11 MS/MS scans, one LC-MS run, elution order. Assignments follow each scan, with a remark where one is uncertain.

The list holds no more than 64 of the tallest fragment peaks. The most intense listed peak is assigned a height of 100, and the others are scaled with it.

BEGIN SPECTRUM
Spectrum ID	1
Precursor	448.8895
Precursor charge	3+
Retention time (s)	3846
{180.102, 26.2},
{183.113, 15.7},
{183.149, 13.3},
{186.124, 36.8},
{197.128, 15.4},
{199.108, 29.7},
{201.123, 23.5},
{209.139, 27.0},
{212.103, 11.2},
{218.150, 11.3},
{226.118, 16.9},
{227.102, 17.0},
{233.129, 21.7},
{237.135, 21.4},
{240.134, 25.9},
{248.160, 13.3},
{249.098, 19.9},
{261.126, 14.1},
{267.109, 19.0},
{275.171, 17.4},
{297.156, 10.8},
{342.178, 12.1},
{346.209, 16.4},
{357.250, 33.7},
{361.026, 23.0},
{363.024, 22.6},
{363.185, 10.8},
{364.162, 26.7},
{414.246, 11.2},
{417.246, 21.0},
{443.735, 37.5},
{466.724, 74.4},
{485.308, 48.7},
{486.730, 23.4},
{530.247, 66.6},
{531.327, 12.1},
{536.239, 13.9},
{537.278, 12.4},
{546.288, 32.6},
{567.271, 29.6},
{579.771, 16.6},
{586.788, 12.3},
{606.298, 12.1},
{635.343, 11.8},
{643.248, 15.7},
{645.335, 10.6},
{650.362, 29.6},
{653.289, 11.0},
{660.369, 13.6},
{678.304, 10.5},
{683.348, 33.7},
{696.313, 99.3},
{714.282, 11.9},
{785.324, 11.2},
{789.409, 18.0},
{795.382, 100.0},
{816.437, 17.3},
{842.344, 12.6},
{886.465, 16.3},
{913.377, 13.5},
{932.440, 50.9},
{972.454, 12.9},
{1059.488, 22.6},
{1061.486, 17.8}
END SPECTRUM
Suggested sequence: TALSAW(diox)HEAAGAK [high, 90%]
Modifications: dioxidation on W6; Elemental formula: C58H89N17O20; Precursor error: -0.2 ppm; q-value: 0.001; Protein match: Aminomethyltransferase (gcvT, Q8KBJ9); Location: 4-16
Peak assignments:
530.247 y10++
683.348 y7
546.288 y6
201.123 y2-NH3
486.730 y9++
1059.488 y10
417.246 y5
275.171 y3
346.209 y4
972.454 y9
586.788 y11++
342.178 y7++
218.150 y2

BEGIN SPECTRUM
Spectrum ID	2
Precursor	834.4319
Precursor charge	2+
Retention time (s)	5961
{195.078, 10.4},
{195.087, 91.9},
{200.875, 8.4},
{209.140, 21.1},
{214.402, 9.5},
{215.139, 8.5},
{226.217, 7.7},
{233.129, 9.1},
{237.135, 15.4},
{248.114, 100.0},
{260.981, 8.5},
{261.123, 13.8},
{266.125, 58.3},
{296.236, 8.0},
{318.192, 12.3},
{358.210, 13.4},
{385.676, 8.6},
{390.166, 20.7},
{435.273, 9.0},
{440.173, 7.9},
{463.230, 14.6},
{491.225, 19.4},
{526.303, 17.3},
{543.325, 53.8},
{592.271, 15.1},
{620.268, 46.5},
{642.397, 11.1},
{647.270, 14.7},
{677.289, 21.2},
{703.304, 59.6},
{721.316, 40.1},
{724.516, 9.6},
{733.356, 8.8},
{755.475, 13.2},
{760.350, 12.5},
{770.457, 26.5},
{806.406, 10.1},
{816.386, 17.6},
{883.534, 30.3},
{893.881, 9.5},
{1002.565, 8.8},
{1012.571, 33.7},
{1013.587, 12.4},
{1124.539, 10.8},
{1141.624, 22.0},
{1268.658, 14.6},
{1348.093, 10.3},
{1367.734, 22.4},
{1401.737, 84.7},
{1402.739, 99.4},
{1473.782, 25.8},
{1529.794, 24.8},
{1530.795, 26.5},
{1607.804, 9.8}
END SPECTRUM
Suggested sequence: HGAPYEEQLVPGTIR isolated at M+1 [very high, 99%]
Modifications: none; Elemental formula: C74H115N21O23; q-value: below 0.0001; Protein match: DNA polymerase III subunit alpha (dnaE, Q8KE50); Location: 180-194
Peak assignments:
248.114 b3-H2O
1402.739 y12 isotope
195.087 b2
1401.737 y12
266.125 b3
543.325 y5
1012.571 y9
883.534 y8
1530.795 y14 isotope
1529.794 y14
1141.624 y10
390.166 int. PYE
526.303 y5-NH3
647.270 int. PYEEQ
261.123 int. PY
755.475 y7
760.350 int. PYEEQL
642.397 y6
1124.539 b10
233.129 int. PY-CO
215.139 int. TI

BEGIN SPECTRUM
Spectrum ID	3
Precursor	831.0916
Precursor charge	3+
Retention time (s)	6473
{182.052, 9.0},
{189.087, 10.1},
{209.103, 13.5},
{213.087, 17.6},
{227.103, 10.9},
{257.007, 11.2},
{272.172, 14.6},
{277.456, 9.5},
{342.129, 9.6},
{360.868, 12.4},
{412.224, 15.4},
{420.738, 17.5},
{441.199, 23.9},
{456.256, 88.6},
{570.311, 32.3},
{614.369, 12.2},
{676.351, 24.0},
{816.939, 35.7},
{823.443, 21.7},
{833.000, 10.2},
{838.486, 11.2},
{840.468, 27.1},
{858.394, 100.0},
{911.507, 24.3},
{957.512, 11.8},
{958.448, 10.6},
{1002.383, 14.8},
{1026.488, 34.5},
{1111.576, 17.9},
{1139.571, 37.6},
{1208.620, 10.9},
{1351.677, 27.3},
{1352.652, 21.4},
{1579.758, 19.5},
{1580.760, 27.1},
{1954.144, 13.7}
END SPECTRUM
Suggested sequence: SEELRQDPALPDLDAPESVRPR isolated at M+1 [high, 90%]
Modifications: none; Elemental formula: C105H172N32O38; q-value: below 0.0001; Protein match: FtsQ protein, putative (CT0032, Q8KGD6); Location: 10-31
Peak assignments:
858.394 b7
456.256 y8++
1139.571 b10
816.939 y15++
1026.488 b9
570.311 y10++
1580.760 b14 isotope
840.468 y7
911.507 y8
676.351 y12++
441.199 b4-H2O
823.443 y7-NH3
1579.758 b14
1111.576 a10
213.087 int. DP
420.738 y7++
412.224 y7-NH3++
272.172 y2
614.369 y5
227.103 int. PE
189.087 a2

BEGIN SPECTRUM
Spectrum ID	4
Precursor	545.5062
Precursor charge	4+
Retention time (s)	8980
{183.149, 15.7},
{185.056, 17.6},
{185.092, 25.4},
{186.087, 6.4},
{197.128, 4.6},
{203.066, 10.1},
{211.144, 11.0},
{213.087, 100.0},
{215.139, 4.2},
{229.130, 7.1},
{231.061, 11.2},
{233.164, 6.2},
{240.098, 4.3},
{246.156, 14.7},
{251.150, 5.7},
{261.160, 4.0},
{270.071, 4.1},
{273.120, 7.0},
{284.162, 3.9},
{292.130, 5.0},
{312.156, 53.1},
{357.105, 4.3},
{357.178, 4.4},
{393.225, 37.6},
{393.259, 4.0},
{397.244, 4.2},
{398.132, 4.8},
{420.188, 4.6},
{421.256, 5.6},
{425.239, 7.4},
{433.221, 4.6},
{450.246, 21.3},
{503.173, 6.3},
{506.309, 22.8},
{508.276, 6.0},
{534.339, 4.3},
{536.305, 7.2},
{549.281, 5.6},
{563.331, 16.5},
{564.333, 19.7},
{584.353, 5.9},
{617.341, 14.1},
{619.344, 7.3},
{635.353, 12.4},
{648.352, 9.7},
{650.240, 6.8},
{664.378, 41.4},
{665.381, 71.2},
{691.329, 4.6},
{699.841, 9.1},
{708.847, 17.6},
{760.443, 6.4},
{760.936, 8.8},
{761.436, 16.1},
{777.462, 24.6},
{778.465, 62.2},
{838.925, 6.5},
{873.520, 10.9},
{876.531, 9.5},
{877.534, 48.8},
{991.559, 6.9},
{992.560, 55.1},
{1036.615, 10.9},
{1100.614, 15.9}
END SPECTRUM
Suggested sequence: unassigned

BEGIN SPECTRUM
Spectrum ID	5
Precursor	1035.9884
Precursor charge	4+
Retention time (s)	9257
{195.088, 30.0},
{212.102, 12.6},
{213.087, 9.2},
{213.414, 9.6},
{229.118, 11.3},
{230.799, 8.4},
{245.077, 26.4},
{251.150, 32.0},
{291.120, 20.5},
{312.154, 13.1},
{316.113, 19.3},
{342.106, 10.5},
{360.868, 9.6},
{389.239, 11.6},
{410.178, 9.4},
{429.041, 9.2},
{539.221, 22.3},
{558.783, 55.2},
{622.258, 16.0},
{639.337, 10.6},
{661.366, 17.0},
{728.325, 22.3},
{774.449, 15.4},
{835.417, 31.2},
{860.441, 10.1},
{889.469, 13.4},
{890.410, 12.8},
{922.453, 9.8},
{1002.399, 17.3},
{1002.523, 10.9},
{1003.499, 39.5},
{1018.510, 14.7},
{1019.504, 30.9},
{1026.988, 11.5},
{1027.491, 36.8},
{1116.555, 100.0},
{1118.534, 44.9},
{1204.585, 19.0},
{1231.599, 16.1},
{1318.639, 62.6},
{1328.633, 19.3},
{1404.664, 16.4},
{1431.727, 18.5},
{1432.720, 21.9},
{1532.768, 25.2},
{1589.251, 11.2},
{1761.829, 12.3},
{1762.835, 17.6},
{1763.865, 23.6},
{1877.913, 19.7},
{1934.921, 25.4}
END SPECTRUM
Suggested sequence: IHPDVVLDEADEALDEPNYNNFNTSPDPPSPYADLEK [high, 90%]
Modifications: none; Elemental formula: C182H266N44O67; Precursor error: +11.7 ppm; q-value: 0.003; Protein match: Uncharacterized protein (CT0080, Q8KG88); Location: 5-41
Peak assignments:
1116.555 y10
558.783 y10++
251.150 b2
835.417 y7
1019.504 y9
539.221 int. YNNF
316.113 int. DEA
1328.633 y12
1204.585 b11
1762.835 b16 isotope
661.366 b6
1404.664 b13
774.449 b7
1018.510 b9
889.469 b8
312.154 int. PDV
1761.829 b16
389.239 y3
639.337 int. PDVVLD
922.453 y8

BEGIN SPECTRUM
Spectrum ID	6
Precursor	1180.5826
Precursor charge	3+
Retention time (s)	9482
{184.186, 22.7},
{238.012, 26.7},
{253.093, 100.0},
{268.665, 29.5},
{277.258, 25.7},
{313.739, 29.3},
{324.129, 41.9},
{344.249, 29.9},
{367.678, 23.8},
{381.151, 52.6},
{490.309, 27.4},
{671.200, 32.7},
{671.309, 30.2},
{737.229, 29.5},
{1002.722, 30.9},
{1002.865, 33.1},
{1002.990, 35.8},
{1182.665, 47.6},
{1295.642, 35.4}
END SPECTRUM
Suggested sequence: DHAGVGDYYGPFDAHHIFDQIPEGALETKPLK isolated at M+2 [low, 60%]
Peak assignments:
253.093 b2
381.151 b4
1182.665 y11
324.129 b3

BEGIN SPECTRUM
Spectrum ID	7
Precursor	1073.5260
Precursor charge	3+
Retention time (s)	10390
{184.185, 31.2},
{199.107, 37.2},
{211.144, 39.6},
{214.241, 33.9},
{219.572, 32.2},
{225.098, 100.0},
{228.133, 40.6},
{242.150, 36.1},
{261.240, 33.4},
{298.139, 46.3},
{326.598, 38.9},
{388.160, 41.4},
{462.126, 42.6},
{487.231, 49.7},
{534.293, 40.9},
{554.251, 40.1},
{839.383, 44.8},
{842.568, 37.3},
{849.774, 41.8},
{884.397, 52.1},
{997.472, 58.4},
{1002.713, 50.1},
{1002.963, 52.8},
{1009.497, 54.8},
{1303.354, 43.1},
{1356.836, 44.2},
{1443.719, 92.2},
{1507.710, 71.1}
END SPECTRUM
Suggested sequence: HSYVFSYIGTQADKLPEALDGFNELM(ox)QK isolated at M+1 [low, 60%]
Peak assignments:
225.098 b2
1443.719 y13-CH4SO
1507.710 y13
997.472 b8
884.397 b7
487.231 b4
298.139 int. PEA
388.160 b3

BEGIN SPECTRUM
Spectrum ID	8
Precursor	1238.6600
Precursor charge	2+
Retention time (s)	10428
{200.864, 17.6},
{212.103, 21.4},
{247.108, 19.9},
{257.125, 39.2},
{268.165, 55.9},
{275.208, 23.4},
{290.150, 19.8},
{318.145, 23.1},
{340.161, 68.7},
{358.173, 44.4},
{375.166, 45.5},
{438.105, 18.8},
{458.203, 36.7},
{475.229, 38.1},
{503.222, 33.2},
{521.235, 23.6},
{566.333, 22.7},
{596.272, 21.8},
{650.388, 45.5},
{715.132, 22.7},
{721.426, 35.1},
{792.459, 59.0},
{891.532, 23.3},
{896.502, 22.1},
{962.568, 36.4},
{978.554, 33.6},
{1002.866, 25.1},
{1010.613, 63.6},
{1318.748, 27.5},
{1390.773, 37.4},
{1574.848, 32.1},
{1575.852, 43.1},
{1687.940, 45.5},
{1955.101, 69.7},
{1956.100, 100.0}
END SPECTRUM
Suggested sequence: AGQTYPAVLNAANEIAVAAFLDKK isolated at M+1 [very low, 35%]; else AGQTYPAVLNAAN(deam)EIAVAAFLDKK [very low, 10%]; else AGQTYPAVLN(deam)AANEIAVAAFLDKK [very low, 10%]
Peak assignments (best match):
1956.100 y19 isotope
1955.101 y19
340.161 b4-H2O
792.459 y7
268.165 int. PAV
1687.940 y16
650.388 y5
358.173 b4
1575.852 y15 isotope
257.125 b3
962.568 y9
721.426 y6
503.222 b5-H2O
1574.848 y15
1318.748 y12
521.235 b5
275.208 y2
891.532 y8
566.333 int. PAVLNA
290.150 int. AAF

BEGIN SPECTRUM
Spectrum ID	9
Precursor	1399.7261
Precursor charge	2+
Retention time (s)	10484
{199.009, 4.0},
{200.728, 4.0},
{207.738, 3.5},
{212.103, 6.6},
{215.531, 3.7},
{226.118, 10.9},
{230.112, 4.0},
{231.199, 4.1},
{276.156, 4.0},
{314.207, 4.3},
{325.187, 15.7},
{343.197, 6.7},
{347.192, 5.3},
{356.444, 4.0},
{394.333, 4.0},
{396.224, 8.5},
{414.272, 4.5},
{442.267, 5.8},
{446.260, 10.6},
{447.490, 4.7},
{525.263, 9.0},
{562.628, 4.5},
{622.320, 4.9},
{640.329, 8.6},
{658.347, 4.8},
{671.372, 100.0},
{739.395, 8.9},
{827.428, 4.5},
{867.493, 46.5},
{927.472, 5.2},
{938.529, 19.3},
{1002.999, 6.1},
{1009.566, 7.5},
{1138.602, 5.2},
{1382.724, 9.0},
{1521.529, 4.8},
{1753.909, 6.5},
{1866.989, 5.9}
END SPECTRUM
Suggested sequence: GTALVDTVSSLLQESSAEAAPVPQVAEK isolated at M+1 [very high, 99%]
Modifications: none; Elemental formula: C120H201N31O45; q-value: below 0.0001; Protein match: Hydrogenase/sulfur reductase, beta subunit (hydB-2, Q8KD08); Location: 176-203
Peak assignments:
671.372 y6
867.493 y8
938.529 y9
325.187 b4-H2O
226.118 int. PQ
446.260 y4
525.263 int. PQVAE
739.395 b8-H2O
640.329 b7-H2O
396.224 int. PQVA
1009.566 y10
343.197 b4
212.103 b3-H2O
1753.909 y17
1866.989 y18
442.267 b5
347.192 y3
1138.602 y11
658.347 b7
414.272 a5
314.207 int. SLL
230.112 b3
276.156 y2

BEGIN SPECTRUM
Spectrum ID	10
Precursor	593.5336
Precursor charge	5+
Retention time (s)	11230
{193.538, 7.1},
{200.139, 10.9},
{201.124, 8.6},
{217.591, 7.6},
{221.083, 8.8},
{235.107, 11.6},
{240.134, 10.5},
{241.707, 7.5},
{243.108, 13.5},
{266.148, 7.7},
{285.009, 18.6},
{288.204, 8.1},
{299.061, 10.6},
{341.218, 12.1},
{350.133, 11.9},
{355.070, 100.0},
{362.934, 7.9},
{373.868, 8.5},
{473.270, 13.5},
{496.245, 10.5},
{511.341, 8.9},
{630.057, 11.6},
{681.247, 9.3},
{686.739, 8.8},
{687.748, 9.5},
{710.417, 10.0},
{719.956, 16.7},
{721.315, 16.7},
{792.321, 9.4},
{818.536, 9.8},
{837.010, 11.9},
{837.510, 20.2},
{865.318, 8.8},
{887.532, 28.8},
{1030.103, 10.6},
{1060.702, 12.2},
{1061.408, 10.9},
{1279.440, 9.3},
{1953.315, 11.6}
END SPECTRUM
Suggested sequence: VSFDSANLAGNITSFIKEVVRLKPSAAK isolated at M+1 [high, 85%]; else VSFDSANLAGN(deam)ITSFIKEVVRLKPSAAK [very low, 5%]
The 1 Da shift has two readings: isotope or deamidation.
Modifications: none; Elemental formula: C133H220N36O40; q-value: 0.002; Protein match: Large ribosomal subunit protein uL1 (rplA, Q8KG18); Location: 178-205
Peak assignments (best match):
887.532 y16++
837.510 y15++ isotope
721.315 b7
719.956 y13++
243.108 int. AGN
473.270 y5
350.133 int. SFD
837.010 y15++
200.139 y2-H2O
710.417 y20+++
686.739 y19+++
201.124 y6+++

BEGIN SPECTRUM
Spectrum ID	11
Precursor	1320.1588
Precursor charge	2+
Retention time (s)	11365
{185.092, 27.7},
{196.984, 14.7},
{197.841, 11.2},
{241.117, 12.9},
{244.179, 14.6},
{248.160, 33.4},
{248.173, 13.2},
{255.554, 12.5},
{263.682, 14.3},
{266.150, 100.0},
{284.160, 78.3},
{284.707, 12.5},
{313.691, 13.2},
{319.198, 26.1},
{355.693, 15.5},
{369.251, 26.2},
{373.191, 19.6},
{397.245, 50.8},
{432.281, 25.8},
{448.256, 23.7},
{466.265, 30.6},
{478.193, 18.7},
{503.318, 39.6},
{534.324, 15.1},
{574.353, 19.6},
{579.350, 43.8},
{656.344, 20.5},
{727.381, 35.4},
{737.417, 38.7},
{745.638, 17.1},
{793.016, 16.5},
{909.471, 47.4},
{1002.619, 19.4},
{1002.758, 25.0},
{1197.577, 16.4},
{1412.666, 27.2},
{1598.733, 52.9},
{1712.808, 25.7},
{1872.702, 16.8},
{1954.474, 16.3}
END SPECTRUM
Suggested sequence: SLPSVIMQAIGESETWGDYAALATK isolated at M+1 [high, 85%]
Modifications: none; Elemental formula: C117H184N28O39S; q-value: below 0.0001; Protein match: magnesium chelatase (CT1955, H2VFJ5); Location: 771-795
Peak assignments:
266.150 int. PSV-H2O
284.160 int. PSV
1598.733 y15
397.245 int. LPSV
909.471 y9
579.350 b6-H2O
503.318 y5
737.417 y7
248.160 y2
466.265 b5-H2O
1412.666 y13
319.198 y3
432.281 y4
1712.808 b16-NH3
656.344 int. PSVIMQ
373.191 int. IMQ
574.353 y6

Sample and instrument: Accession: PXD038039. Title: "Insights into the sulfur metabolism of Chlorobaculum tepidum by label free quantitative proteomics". Sampled organism(s): Chlorobaculum tepidum TLS. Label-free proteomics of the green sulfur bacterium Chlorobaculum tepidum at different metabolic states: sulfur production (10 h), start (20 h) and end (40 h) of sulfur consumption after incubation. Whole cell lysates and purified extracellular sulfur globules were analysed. Conditions of this sample: material: whole cell lysate; time: 20 hours post incubation. Peptides were generated by digestion with trypsin. Fragmentation technique: HCD.